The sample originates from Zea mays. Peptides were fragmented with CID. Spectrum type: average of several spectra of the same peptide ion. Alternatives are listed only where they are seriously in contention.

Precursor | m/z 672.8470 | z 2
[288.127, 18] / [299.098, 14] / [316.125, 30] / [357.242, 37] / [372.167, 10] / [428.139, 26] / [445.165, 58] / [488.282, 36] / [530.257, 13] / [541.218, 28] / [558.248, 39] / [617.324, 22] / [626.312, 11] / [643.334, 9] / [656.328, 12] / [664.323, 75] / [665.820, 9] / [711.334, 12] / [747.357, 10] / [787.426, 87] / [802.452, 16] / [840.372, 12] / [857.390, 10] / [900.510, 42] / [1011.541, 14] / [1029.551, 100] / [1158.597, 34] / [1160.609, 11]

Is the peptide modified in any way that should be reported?
None to report.

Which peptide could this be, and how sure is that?
WEELIGEMPLK
Certainty: 99%

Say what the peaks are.
ion	m/z
y3+ +PLK	357.242
y4+ +M	488.282
y5+ +E	617.324
y7+ +IG	787.426
y8+ +L	900.510
y9+ +E	1029.551
y10+ +E	1158.597
b2+ +WE	316.125
b3+ +E	445.165
b4+ +L	558.248
b7+ +IGE	857.390
y6-H2O+	656.328
y9-H2O+	1011.541
a2+	288.127
a4+	530.257
p-NH3++	664.323
internal-EEL	372.167

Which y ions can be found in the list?
y3, y4, y5, y7, y8, y9 and y10.

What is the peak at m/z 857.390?
You are looking at b7+ at m/z 857.390, which corresponds to the first 7 residues (WEELIGE), charge 1+.

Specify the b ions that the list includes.
b2, b3, b4 and b7.